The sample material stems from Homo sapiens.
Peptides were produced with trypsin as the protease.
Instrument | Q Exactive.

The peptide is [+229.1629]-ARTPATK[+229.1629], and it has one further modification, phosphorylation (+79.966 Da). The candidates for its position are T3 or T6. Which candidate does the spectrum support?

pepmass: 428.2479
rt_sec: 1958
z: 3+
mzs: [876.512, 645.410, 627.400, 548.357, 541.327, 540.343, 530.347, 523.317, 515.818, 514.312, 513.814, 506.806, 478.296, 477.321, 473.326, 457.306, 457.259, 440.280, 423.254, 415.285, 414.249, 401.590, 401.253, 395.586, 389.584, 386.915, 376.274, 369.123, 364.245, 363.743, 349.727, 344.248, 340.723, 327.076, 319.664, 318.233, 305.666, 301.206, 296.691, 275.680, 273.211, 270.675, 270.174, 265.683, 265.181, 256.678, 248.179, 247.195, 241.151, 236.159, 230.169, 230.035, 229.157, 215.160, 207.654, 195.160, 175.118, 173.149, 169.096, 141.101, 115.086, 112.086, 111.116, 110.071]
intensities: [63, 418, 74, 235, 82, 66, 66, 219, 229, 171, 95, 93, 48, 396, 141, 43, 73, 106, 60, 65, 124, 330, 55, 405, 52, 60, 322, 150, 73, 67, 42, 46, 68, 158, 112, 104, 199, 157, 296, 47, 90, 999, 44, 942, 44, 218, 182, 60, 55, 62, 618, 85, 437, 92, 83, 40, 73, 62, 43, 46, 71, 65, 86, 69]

The site is T3, that is, [+229.1629]-ART[+79.9663]PATK[+229.1629]. Fits T3, not T6: y2 at 477.321, y3 at 548.357 and y4 at 645.410.

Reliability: very strong
Matched peaks: 112.086 is immonium R-NH3 | 141.101 is int(PA-CO) | 169.096 is int(PA) | 229.157 is b2 2+ | 230.169 is whole tag | 270.675 is b3-H3PO4 2+ | 273.211 is a1 | 301.206 is b1 | 319.664 is b3 2+ | 376.274 is y1 | 395.586 is parent-H3PO4 3+ | 440.280 is b2-NH3 | 457.306 is b2 | 477.321 is y2 | 530.347 is y3-H2O | 540.343 is b3-H3PO4 | 548.357 is y3 | 627.400 is y4-H2O | 645.410 is y4